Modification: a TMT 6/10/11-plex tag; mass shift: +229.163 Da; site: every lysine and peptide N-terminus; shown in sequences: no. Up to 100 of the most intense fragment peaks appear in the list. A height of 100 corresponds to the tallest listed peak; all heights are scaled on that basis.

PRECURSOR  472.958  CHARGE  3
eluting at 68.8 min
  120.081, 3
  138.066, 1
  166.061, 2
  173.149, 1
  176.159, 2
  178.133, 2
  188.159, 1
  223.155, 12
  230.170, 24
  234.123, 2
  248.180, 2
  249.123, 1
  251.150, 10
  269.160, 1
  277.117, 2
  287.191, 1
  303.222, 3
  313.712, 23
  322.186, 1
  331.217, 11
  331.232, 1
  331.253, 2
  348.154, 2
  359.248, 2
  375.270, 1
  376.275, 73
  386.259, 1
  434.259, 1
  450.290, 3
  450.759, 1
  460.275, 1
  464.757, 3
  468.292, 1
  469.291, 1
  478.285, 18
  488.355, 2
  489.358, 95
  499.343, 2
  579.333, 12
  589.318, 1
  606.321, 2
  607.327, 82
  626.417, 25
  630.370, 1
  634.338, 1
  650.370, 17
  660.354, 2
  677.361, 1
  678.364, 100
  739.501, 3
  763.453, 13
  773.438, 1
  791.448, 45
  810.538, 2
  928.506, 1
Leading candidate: TFEALHLK
Estimated probability: 0.99
Theoretical neutral mass: 1415.8542 Da
Explained intensity: 94%
Bonds covered: 7 of 7
From protein: DEAD-box helicase Dbp80 (Dbp80, O61305)
Protein positions: 74-81
Peaks accounted for:
m/z 120.081: imm(F)
m/z 223.155: int LH-CO
m/z 230.170: cleaved tag
m/z 249.123: int FE-CO
m/z 251.150: int LH
m/z 277.117: int FE
m/z 303.222: a1
m/z 313.712: y3 2+
m/z 322.186: int ALH
m/z 331.217: b1
m/z 348.154: int FEA
m/z 359.248: y1-NH3
m/z 376.275: y1
m/z 450.290: a2
m/z 460.275: b2-H2O
m/z 464.757: b6 2+
m/z 478.285: b2
m/z 489.358: y2
m/z 579.333: a3
m/z 589.318: b3-H2O
m/z 607.327: b3
m/z 626.417: y3
m/z 650.370: a4
m/z 660.354: b4-H2O
m/z 678.364: b4
m/z 739.501: y4
m/z 763.453: a5
m/z 773.438: b5-H2O
m/z 791.448: b5
m/z 810.538: y5
m/z 928.506: b6

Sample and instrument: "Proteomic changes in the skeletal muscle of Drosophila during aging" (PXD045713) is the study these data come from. The sample originates from Drosophila melanogaster. Conditions of this sample: run type: fraction series; strain: w1118; material: thorax (skeletal muscle), male; mixed conditions: age 1 week and 8 weeks; fraction: 3. Digestion of the proteins employed trypsin. Spectra were acquired by HCD fragmentation; the instrument was Orbitrap Fusion.